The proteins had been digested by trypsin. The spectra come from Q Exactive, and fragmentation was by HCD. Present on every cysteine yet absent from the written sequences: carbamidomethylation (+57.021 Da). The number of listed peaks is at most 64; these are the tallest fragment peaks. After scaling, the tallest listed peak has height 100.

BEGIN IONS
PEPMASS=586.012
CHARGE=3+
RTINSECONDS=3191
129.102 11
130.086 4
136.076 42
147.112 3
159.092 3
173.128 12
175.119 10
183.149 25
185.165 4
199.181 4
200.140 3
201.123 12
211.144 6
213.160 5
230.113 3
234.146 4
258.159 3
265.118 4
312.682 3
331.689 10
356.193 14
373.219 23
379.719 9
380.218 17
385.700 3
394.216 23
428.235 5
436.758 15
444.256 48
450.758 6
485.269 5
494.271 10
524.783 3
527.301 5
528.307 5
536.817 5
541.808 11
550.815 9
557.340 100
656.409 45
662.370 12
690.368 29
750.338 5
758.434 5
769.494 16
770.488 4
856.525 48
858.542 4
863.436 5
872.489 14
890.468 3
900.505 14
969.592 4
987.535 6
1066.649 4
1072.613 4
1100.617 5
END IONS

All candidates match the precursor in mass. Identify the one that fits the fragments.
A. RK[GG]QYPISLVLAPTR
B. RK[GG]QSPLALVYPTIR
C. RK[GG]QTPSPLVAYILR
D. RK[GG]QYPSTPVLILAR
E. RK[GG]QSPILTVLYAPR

Answer: A, RK[GG]QYPISLVLAPTR.

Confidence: very high, 99%
Interpreted peaks: imm. Y (136.076); internal-IS-CO (173.128); y1 (175.119); internal-PI-CO (183.149); internal-LV-CO (185.165); internal-IS (201.123); internal-PI (211.144); internal-LV (213.160); y2-H2O (258.159); y3-NH3 (356.193); y3 (373.219); b5-NH3^2 (385.700); b5^2 (394.216); y4 (444.256); b6^2 (450.758); b7-H2O^2 (485.269); b7^2 (494.271); b3 (527.301); b8-H2O^2 (541.808); b8^2 (550.815); y5 (557.340); y6 (656.409); a4 (662.370); b4 (690.368); y7 (769.494); y8 (856.525); b6 (900.505); b7 (987.535); b8 (1100.617)